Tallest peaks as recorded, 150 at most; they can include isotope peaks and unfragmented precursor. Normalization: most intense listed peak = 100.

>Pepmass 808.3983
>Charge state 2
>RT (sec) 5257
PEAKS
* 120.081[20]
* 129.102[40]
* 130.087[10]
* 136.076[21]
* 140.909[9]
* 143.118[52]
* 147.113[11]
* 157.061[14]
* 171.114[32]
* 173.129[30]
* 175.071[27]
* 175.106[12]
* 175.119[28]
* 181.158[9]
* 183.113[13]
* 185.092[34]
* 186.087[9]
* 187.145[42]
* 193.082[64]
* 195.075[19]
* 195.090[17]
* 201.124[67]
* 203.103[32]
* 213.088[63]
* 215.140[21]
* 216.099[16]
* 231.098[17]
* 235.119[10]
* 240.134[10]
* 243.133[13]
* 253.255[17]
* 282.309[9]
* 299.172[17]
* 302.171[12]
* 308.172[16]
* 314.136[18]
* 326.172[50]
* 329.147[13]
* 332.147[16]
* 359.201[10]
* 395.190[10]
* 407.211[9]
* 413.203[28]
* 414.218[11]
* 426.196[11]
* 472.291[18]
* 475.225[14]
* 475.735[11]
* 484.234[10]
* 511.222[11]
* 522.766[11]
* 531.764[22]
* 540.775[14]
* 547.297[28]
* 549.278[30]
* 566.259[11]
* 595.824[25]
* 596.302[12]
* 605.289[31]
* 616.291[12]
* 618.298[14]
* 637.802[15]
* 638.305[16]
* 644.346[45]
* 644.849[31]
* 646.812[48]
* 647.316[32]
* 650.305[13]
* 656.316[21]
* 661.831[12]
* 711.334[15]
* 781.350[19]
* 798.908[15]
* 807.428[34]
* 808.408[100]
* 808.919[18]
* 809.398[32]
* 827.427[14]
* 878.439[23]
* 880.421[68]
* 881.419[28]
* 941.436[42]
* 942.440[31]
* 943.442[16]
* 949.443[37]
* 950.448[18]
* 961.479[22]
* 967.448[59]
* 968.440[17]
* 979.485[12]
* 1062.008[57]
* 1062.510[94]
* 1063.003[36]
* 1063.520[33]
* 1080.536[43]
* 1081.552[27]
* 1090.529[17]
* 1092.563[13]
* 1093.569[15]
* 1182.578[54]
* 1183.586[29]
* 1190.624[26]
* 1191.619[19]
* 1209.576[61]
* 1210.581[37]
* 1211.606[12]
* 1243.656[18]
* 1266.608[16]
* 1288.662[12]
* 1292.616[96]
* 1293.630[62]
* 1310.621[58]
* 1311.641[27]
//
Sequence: TTEPHTNVSIETISS
Probability: 99%
PTMs: none | Formula: C67H110N18O28 | Monoisotopic mass: 1614.7737 Da | Explained intensity: 38% | Cleavages seen: 10 of 14 | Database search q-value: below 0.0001 | Protein match: GA-binding protein subunit beta-2 (Gabpb2, P81069) | Position in protein: 400-414 | Protein's organism: Mus musculus | Observed mass: 1614.782 Da | Order taken from the database: P4-H5, T6-N7
Marked peaks: 1292.62 is b12-H2O, 1062.51 is b10-H2O, 880.42 is b8, 193.08 is y2, 1293.63 is b12-H2O 13C, 1209.58 is b11, 967.45 is b9, 1310.62 is b12, 646.81 is b12-H2O^2, 1080.54 is b10, 949.44 is b9-H2O, 1210.58 is b11 13C, 185.09 is b2-H2O, 1063.52 is b10-H2O 13C, 647.32 is b12-H2O^2 13C, 203.10 is b2, 605.29 is b11^2, 549.28 is internal PHTNV, 881.42 is b8 13C, 175.07 is y2-H2O, 531.76 is b10-H2O^2, 781.35 is b7, 314.14 is b3-H2O, 950.45 is b9-H2O 13C, 332.15 is b3, 540.78 is b10^2, 475.23 is b9-H2O^2, 175.11 is a2, 302.17 is internal TIS, 566.26 is b5, 484.23 is b9^2, 407.21 is y4

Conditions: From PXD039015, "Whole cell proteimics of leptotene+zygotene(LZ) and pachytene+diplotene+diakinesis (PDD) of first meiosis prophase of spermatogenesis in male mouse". The specimen is from Mus musculus. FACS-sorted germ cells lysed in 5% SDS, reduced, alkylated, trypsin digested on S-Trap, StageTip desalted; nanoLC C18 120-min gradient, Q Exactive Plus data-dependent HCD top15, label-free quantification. The peptides come from proteins digested with trypsin. Recorded with HCD fragmentation (instrument: Q Exactive Plus).